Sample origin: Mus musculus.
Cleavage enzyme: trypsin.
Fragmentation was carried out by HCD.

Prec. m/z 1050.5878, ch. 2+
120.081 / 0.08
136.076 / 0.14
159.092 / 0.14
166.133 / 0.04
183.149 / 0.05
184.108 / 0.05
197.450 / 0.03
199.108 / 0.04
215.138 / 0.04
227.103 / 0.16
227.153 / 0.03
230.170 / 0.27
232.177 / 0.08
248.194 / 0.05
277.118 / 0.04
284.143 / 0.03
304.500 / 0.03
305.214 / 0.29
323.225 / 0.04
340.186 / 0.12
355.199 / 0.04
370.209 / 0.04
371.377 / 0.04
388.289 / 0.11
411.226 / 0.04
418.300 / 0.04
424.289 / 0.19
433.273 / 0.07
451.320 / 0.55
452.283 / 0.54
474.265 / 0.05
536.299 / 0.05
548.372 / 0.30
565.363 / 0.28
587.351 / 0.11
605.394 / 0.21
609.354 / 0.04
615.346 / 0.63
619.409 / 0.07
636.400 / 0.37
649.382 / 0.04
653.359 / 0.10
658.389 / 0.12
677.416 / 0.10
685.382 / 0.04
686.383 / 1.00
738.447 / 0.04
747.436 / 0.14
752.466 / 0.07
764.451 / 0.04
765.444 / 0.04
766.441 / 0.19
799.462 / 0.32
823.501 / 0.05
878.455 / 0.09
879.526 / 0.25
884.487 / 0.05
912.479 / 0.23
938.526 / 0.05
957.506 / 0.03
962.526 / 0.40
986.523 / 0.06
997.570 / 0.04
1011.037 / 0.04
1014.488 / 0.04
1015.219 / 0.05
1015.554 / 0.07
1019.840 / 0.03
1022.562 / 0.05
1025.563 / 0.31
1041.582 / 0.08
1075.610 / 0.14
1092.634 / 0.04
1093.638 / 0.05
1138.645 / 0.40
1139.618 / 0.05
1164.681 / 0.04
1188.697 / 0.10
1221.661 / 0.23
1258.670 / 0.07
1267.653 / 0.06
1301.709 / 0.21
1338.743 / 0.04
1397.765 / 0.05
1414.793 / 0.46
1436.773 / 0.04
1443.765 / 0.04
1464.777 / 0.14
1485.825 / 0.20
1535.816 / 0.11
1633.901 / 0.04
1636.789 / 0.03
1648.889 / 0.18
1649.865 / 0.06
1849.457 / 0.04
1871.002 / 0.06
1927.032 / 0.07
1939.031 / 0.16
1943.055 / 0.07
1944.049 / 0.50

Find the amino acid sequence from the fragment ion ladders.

The 2+ precursor ion, m/z 1050.5878, has neutral mass 2099.161 Da.

y ions read from the C-terminal end; the starting point is water plus a proton (19.018):
y1 451.320: +432.302 = K(+304.21)
y2 565.363: +114.043 = N
y3 636.400: +71.037 = A
y4 799.462: +163.062 = Y
y5 962.526: +163.064 = Y
y6 1075.610: +113.084 = L/I
y7 1188.697: +113.087 = L/I
y9 1414.793: +226.096 = a gap, perhaps E + P
y10 1485.825: +71.032 = A
y11 1648.889: +163.064 = Y
Mass difference, last y ion to MH+: 451.28 = F with the terminal +304.21

With a proton (1.007) as the starting point, the b ladder from the N-terminus reads:
b1 452.283: +451.276 = F with the terminal +304.21
b2 615.346: +163.063 = Y
b3 686.383: +71.037 = A
b5 912.479: +226.096 = a gap, perhaps E + P
b6 1025.563: +113.084 = L/I
b7 1138.645: +113.082 = L/I
b8 1301.709: +163.064 = Y
b9 1464.777: +163.068 = Y
b10 1535.816: +71.039 = A
b11 1649.865: +114.049 = N
(MH+ - H2O) less the final b ion: 432.29 = K(+304.21)

What the steps support is (tmtpro)-FYA[226.096]LLYYANK(tmtpro); they leave the rest open. Read L as L or I.

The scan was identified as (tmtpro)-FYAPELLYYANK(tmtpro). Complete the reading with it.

226.096 = PE (calculated 226.095)
Calculated mass 2099.159 Da; observed 2099.161 Da.

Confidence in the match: near certain, 99%
Fragment assignments: 686.383 is b(3), 615.346 is b(2), 451.320 is y(1), 452.283 is b(1), 1414.793 is y(9), 962.526 is y(5), 1138.645 is b(7), 636.400 is y(3), 799.462 is y(4), 1025.563 is b(6), 305.214 is whole tag, 565.363 is y(2), 912.479 is b(5), 1301.709 is b(8), 1485.825 is y(10), 424.289 is a(1), 1648.889 is y(11), 227.103 is int. PE, 1464.777 is b(9), 136.076 is immonium Y, 1075.610 is y(6), 340.186 is int. PEL, 658.389 is a(3), 1535.816 is b(10), 587.351 is a(2), 1188.697 is y(7), 1041.582 is parent-H2O^2+, 120.081 is immonium F, 1649.865 is b(11), 1397.765 is y(9)-NH3, 884.487 is a(5), 199.108 is int. PE-CO, 997.570 is a(6), 1436.773 is a(9), 411.226 is int. APEL